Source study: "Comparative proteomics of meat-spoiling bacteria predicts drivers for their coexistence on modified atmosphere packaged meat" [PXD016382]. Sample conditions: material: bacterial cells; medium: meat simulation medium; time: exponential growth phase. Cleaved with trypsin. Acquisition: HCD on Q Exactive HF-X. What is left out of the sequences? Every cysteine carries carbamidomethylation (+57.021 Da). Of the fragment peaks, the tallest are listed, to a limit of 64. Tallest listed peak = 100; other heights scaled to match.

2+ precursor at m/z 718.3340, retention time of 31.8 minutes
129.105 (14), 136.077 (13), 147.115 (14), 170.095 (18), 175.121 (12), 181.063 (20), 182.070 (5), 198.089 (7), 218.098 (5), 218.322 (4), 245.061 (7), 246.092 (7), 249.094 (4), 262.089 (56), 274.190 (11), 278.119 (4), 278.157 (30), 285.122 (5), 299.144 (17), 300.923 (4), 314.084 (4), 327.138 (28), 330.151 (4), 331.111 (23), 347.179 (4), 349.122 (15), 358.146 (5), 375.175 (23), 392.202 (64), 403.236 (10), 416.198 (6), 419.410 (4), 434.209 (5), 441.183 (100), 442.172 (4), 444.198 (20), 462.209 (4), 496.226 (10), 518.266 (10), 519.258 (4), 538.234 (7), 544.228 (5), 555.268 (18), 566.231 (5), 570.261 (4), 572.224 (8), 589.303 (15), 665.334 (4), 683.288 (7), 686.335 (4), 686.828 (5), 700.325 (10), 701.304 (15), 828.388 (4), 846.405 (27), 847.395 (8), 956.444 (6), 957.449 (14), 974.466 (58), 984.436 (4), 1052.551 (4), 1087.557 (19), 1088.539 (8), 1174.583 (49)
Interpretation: NM(+15.99)SIQEQADEVR
How sure: 90%
Runners-up: none
PTMs: oxidation on M2
Formula: C56H94N18O24S
Error: +8.7 ppm
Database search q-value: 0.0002
From protein: Inosine-5'-monophosphate dehydrogenase (guaB, A0A2R8A4L3)
Species: Carnobacterium divergens
Measured neutral mass: 1434.653 Da
Stretches of unproven order: N1-M2, E6-Q7
Ions assigned:
129.105 14 ?
136.077 13 ?
147.115 14 ?
170.095 18 ?
175.121 12 y(1)
181.063 20 ?
182.070 5 ?
198.089 7 b(2)-CH4SO
218.098 5 ?
218.322 4 ?
245.061 7 b(2)-NH3
246.092 7 ?
249.094 4 ?
262.089 56 b(2)
274.190 11 y(2)
278.119 4 ?
278.157 30 ?
285.122 5 b(3)-CH4SO
299.144 17 ?
300.923 4 ?
314.084 4 ?
327.138 28 ?
330.151 4 ?
331.111 23 b(3)-H2O
347.179 4 ?
349.122 15 b(3)
358.146 5 ?
375.175 23 ?
392.202 64 ?
403.236 10 y(3)
416.198 6 ?
419.410 4 ?
434.209 5 a(4)
441.183 100 ?
442.172 4 ?
444.198 20 b(4)-H2O
462.209 4 b(4)
496.226 10 ?
518.266 10 y(4)
519.258 4 ?
538.234 7 ?
544.228 5 ?
555.268 18 ?
566.231 5 ?
570.261 4 ?
572.224 8 ?
589.303 15 y(5)
665.334 4 ?
683.288 7 ?
686.335 4 parent-CH4SO++
686.828 5 ?
700.325 10 ?
701.304 15 b(6)-H2O
828.388 4 y(7)-H2O
846.405 27 y(7)
847.395 8 ?
956.444 6 ?
957.449 14 y(8)-NH3
974.466 58 y(8)
984.436 4 ?
1052.551 4 ?
1087.557 19 y(9)
1088.539 8 ?
1174.583 49 y(10)